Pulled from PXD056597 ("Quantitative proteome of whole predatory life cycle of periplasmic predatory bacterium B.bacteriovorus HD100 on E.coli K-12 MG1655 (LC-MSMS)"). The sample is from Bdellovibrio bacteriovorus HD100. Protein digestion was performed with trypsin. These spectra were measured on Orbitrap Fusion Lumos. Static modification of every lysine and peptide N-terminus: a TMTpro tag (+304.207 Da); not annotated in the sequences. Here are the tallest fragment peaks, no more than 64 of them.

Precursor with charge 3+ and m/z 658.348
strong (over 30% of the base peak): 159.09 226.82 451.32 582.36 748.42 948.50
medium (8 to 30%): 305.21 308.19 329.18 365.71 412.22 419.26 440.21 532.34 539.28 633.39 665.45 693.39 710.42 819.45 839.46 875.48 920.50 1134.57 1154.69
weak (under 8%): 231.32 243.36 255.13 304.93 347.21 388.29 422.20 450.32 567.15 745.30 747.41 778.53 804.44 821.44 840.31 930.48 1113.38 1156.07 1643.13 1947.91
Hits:
  GGLTDAEWEQMK 0.99
Formula: C74[13C]14H139N17[15N]4O27S | Theoretical neutral mass: 1972.0221 Da | Explained intensity: 64% | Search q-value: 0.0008 | Measured neutral mass: 1972.022 Da
Peak labels: 159.09 -> imm W, 305.21 -> tag ion, 419.26 -> b2, 451.32 -> y1, 532.34 -> b3, 582.36 -> y2, 633.39 -> b4, 693.39 -> y3-NH3, 710.42 -> y3, 748.42 -> b5, 819.45 -> b6, 821.44 -> y4-H2O, 839.46 -> y4, 920.50 -> a7, 930.48 -> b7-H2O, 948.50 -> b7, 1134.57 -> b8